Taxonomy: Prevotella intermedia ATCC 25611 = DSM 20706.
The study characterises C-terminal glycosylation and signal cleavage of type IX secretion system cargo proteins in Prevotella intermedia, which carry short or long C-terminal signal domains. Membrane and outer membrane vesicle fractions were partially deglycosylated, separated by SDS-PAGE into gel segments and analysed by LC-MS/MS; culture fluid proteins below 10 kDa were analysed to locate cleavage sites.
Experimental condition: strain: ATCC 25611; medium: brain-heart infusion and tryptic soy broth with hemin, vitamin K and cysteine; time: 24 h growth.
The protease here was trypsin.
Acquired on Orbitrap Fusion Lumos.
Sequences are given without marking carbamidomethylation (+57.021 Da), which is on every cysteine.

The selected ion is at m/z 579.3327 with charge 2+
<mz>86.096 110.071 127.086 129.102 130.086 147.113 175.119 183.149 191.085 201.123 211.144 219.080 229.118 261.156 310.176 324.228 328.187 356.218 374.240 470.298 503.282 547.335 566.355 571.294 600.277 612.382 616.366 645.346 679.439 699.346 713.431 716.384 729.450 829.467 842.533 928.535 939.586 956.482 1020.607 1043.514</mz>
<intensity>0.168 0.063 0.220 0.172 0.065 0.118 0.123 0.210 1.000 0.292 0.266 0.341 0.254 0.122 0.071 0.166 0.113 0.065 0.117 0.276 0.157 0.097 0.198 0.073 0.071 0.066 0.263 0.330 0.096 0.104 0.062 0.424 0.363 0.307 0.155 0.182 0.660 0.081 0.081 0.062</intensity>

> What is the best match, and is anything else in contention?
1. M[Oxidation]APLILELNK - almost certain, 99%

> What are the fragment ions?
147.113: y1; 261.156: y2; 374.240: y3; 503.282: y4; 616.366: y5; 729.450: y6; 842.533: y7; 939.586: y8; 470.298: y8^2; 219.080: b2; 129.102: y1-H2O; 130.086: y1-NH3; 191.085: a2; 547.335: precursor-CH4SO^2; 183.149: int PL-CO; 211.144: int PL; 324.228: int PLI; 356.218: int ILE; 566.355: int PLILE; 679.439: int PLILEL; 86.096: imm L/I
Probably mixed in: EVVLAGWVQR, charge 2, m/z 578.83; its peaks: 175.119: y1; 229.118: b2; 328.187: b3; 645.346: y5; 716.384: y6; 829.467: y7; 928.535: y8